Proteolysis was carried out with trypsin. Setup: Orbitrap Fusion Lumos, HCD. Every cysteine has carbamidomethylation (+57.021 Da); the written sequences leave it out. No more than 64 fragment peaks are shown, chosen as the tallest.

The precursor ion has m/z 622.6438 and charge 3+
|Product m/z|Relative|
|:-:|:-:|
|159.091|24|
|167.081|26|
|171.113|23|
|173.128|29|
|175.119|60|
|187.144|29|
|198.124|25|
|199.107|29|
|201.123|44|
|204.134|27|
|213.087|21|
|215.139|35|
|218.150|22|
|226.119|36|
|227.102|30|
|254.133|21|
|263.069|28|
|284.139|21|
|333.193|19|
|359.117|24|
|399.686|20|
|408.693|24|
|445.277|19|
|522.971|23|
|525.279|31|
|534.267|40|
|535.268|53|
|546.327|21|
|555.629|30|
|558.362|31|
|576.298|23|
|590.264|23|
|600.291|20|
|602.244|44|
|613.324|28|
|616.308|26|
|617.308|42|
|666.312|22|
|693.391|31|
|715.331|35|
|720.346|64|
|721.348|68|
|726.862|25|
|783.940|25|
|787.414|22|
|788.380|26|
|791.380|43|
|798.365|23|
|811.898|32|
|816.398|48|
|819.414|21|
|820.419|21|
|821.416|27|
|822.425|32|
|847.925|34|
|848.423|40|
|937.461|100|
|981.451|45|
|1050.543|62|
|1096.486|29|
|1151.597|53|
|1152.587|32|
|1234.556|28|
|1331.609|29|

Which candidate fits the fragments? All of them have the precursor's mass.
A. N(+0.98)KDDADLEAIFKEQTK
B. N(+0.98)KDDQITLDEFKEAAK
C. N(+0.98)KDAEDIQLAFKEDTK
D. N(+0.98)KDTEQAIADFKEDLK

The answer is N(+0.98)KDDQITLDEFKEAAK, option B.

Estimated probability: 0.90
Lower-ranked matches: NKDDQ(+0.98)ITLDEFKEAAK 0.05
Labelled peaks (best match): y8 at 937.461, y9 at 1050.543, y10 at 1151.597, y2-NH3 at 201.123, b5 at 602.244, b2-H2O at 226.119, b6 at 715.331, y7 at 822.425, y14^2 at 811.898, y6 at 693.391, b2-NH3 at 227.102, internal-DDQ at 359.117, b7^2 at 408.693, b7-H2O at 798.365, y10^2 at 576.298, y2 at 218.150, y5 at 546.327, b7-H2O^2 at 399.686